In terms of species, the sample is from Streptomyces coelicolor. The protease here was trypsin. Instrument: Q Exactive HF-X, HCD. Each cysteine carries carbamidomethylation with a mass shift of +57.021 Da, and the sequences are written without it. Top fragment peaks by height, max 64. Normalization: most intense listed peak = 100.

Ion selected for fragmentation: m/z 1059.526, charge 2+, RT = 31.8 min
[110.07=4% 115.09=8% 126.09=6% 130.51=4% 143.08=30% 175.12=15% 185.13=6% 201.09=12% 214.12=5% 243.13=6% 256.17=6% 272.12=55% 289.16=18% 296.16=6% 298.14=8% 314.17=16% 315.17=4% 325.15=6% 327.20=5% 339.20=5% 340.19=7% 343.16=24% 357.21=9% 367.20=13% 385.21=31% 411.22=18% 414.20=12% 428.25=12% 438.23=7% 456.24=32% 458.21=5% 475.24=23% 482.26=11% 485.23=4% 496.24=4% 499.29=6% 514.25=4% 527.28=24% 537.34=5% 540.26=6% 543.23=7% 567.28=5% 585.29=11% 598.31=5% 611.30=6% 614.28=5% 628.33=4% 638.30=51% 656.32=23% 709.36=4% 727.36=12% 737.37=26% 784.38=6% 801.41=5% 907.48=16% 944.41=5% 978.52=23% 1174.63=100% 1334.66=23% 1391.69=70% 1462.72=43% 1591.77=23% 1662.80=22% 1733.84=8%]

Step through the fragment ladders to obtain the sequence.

The precursor has m/z 1059.526 and charge 2+, which gives a neutral mass of 2117.037 Da.

In the y series, reading runs from the C-terminus and begins at water plus a proton (19.018):
y1 175.12: +156.10 = R
y2 289.16: +114.04 = N
y3 475.24: +186.08 = W
y4 638.30: +163.06 = Y
y5 737.37: +99.07 = V
y? 907.48: +170.11 = a mass that would fit A + V, or G + L/I
y? 978.52: +71.04 = A
y? 1174.63: +196.11 = a mass that would fit P + V
y? 1334.66: +160.03 = C(+57.02)
y? 1391.69: +57.03 = G
y? 1462.72: +71.03 = A
y? 1591.77: +129.05 = E
y? 1662.80: +71.03 = A
y? 1733.84: +71.04 = A
From the final y ion to the whole peptide (MH+): 384.20 = a gap (residues unknown)

Take a proton (1.007) as the start and read the b series from the N-terminus:
b2 143.08: +142.07 = a gap consistent with A + A
b3 272.12: +129.04 = E
b4 385.21: +113.09 = L/I
b5 456.24: +71.03 = A
b6 527.28: +71.04 = A
b7 656.32: +129.04 = E
b8 727.36: +71.04 = A
b9 784.38: +57.02 = G
b10 944.41: +160.03 = C(+57.02)

Combined: [142.07]ELAAEAGC[196.11]A[170.11]VYWNR. These steps give only the mass of each gap. Leu and Ile weigh the same, so both are written L.

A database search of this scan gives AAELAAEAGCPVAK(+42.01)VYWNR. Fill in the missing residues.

142.07: AA, 142.074 by calculation
196.11: PV, 196.121 by calculation
170.11: K(+42.01), 170.106 by calculation
The peptide's calculated mass is 2117.036 Da.

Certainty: 99%
What each peak is: 175.12 -> y1 | 289.16 -> y2 | 475.24 -> y3 | 638.30 -> y4 | 737.37 -> y5 | 907.48 -> y6 | 978.52 -> y7 | 1174.63 -> y9 | 1334.66 -> y10 | 1391.69 -> y11 | 1462.72 -> y12 | 1591.77 -> y13 | 1662.80 -> y14 | 1733.84 -> y15 | 143.08 -> b2 | 272.12 -> b3 | 385.21 -> b4 | 456.24 -> b5 | 527.28 -> b6 | 656.32 -> b7 | 727.36 -> b8 | 784.38 -> b9 | 944.41 -> b10 | 458.21 -> y3-NH3 | 367.20 -> b4-H2O | 438.23 -> b5-H2O | 709.36 -> b8-H2O | 115.09 -> a2 | 357.21 -> a4 | 428.25 -> a5 | 499.29 -> a6 | 628.33 -> a7 | 185.13 -> LA internal | 201.09 -> AE internal | 243.13 -> EL internal | 256.17 -> LAA internal | 296.16 -> AEL-H2O internal | 314.17 -> AEL internal | 343.16 -> AAEA internal | 537.34 -> PVAK(+42.01)V internal | 126.09 -> imm K(ac)-NH3